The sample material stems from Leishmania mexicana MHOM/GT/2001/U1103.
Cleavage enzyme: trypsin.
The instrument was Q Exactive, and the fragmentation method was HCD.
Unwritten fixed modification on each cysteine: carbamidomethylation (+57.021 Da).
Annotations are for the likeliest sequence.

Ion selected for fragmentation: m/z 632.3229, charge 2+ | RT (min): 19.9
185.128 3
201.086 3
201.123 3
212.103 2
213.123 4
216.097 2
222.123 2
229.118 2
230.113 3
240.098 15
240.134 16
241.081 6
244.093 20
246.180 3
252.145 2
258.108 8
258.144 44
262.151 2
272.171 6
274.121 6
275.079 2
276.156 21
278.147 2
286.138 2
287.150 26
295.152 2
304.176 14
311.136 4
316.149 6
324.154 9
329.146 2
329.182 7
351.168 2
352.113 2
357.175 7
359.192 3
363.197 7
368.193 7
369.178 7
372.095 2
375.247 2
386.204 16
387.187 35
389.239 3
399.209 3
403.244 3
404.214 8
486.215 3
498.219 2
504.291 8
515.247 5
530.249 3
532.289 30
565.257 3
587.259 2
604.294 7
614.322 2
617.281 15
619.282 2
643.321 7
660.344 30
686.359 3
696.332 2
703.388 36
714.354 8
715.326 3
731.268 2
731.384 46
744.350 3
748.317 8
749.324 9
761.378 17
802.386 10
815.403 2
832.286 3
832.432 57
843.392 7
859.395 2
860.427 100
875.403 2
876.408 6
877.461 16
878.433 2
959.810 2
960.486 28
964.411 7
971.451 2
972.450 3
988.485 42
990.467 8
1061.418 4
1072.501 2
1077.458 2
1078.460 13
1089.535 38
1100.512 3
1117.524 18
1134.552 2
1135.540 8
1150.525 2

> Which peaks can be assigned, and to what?
276.156: y2 +EK | 404.214: y3 +Q | 604.294: y5 +AE | 304.176: b2 +FR | 403.244: b3 +V | 532.289: b4 +E | 660.344: b5 +Q | 731.384: b6 +A | 860.427: b7 +E | 988.485: b8 +Q | 1117.524: b9 +E | 258.144: y2-H2O | 386.204: y3-H2O | 387.187: y3-NH3 | 515.247: y4-H2O | 715.326: y6-NH3 | 287.150: b2-NH3 | 643.321: b5-NH3 | 714.354: b6-NH3 | 843.392: b7-NH3 | 971.451: b8-NH3 | 1100.512: b9-NH3 | 375.247: a3 | 504.291: a4 | 703.388: a6 | 832.432: a7 | 960.486: a8 | 1089.535: a9 | 201.086: internal AE | 201.123: internal VE-CO | 229.118: internal VE | 230.113: internal EQ-CO | 240.098: internal EQ-H2O | 258.108: internal EQ | 311.136: internal EQA-H2O | 329.146: internal EQA | 357.175: internal VEQ | 972.450: b8-NH3 13C

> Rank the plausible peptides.
FRVEQAEQEK
Estimated confidence: very strong
Another precursor seems to contribute: AINSQMSMSHR, 2+, precursor 631.29. Ions: 185.128: b2 | 399.209: y3 | 530.249: y4 | 617.281: y5 | 1077.458: y9